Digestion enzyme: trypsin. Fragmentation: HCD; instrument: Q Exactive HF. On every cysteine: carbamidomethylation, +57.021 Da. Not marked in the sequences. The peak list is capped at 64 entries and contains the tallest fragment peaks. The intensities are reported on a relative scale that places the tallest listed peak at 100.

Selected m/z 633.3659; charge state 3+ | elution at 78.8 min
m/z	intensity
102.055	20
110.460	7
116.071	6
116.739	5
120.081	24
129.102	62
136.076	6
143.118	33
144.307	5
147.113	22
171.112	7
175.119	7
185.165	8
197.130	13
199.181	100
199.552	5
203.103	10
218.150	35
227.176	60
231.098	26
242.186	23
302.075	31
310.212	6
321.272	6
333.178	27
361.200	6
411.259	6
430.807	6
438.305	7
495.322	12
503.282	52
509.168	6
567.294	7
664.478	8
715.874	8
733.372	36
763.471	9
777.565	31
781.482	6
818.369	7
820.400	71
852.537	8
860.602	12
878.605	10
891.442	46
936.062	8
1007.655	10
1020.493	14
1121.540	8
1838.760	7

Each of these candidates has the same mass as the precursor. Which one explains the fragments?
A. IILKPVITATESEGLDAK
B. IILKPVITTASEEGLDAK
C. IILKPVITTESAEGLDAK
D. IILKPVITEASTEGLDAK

Option: D; peptide: IILKPVITEASTEGLDAK. Matched fragment ions of the b and y series: 11 for A, 11 for B, 11 for C and 15 for D.

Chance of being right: 0.99
Peak annotations:
147.113 y1 +K
218.150 y2 +A
333.178 y3 +D
503.282 y5 +GL
733.372 y7 +TE
820.400 y8 +S
891.442 y9 +A
1020.493 y10 +E
1121.540 y11 +T
715.874 y14++ +PVI
227.176 b2 +II
664.478 b6
777.565 b7 +I
878.605 b8 +T
1007.655 b9 +E
129.102 y1-H2O
860.602 b8-H2O
430.807 b8-H2O++
495.322 b9-H2O++
199.181 a2
143.118 GL-CO internal
171.112 GL internal
197.130 PV internal
203.103 TE-CO internal
231.098 TE internal
242.186 LK internal
310.212 PVI internal
411.259 PVIT internal
438.305 LKPV internal
102.055 imm(E)